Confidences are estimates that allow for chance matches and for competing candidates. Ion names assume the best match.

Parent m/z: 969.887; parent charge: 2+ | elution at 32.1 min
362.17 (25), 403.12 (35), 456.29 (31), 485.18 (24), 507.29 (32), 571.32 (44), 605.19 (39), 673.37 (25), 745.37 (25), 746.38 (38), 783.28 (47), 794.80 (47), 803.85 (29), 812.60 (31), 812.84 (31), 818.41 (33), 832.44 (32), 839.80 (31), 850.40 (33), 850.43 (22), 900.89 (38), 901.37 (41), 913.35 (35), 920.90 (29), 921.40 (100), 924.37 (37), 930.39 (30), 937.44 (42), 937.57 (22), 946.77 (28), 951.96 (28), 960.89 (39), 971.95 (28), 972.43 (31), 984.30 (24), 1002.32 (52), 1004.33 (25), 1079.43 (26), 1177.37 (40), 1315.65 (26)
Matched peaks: 1002.32 -> y8; 937.44 -> b8; 960.89 -> precursor-H2O^2; 913.35 -> y15^2; 850.40 -> b7; 456.29 -> b4; 920.90 -> precursor-H3PO4^2; 745.37 -> b6-H2O; 984.30 -> y8-H2O
Candidate sequences: {"LLQTC(cam)FSSPADDS(ph)M(ox)DR": "90%"}
Modifications: carbamidomethylation on C5, phosphorylation on S13 and oxidation on M14; Elemental formula: C75H120N21O33PS2; Explained intensity: 23%; Bond coverage: 4 of 15; Organism: Homo sapiens; Residues whose order the peaks leave open: L2-T4, C5-S7, P9-R16

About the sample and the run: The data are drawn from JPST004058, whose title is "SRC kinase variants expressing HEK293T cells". Biological source: Homo sapiens. Sample details: strain: HEK293T; material: cell lysate; extract: TiO2 phosphopeptide enrichment. The digesting enzyme was trypsin.